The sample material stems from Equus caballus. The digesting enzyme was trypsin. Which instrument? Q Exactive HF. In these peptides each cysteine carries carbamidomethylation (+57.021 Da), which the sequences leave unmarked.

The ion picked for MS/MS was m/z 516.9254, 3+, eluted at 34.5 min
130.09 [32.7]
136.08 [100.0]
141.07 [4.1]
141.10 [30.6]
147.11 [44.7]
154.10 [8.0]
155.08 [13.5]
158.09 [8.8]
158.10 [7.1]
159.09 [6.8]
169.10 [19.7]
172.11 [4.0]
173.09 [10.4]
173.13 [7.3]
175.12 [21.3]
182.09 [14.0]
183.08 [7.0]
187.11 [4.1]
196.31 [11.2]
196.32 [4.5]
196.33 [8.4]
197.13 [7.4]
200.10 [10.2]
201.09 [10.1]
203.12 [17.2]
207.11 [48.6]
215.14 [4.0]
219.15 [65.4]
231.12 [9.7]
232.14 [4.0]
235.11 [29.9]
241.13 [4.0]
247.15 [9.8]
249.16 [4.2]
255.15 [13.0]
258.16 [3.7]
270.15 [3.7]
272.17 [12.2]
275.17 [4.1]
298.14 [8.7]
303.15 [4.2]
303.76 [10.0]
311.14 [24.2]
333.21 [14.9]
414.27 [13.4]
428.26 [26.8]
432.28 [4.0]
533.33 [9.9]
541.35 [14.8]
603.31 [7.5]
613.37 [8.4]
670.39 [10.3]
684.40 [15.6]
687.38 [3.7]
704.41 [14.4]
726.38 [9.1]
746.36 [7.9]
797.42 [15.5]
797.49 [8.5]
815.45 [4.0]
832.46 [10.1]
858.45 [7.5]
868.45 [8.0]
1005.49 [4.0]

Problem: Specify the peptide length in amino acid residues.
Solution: Length: 14 residues.

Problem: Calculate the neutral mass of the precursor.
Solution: Mass (neutral) 1547.754 Da, computed as (m/z − 1.00728) × 3.

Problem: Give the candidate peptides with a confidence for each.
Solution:
1. FVPAEM(ox)GMHTVSVK (good)
2. FVPAEMGM(ox)HTVSVK (speculative)
Too few site-determining ions to place the modification firmly.

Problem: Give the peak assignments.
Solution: 219.15 a2; 147.11 y1; 130.09 y1-NH3; 333.21 y3; 414.27 y4-H2O; 670.39 y6; 533.33 y5; 247.15 b2; 298.14 PAE internal; 858.45 y8; 432.28 y4; 1005.49 y9; 258.16 y5-H2O^2+
Likely co-fragmented peptide: QAQYLGVPR (2+), giving 175.12 y1; 200.10 b2; 272.17 y2; 428.26 y4; 541.35 y5; 704.41 y6; 832.46 y7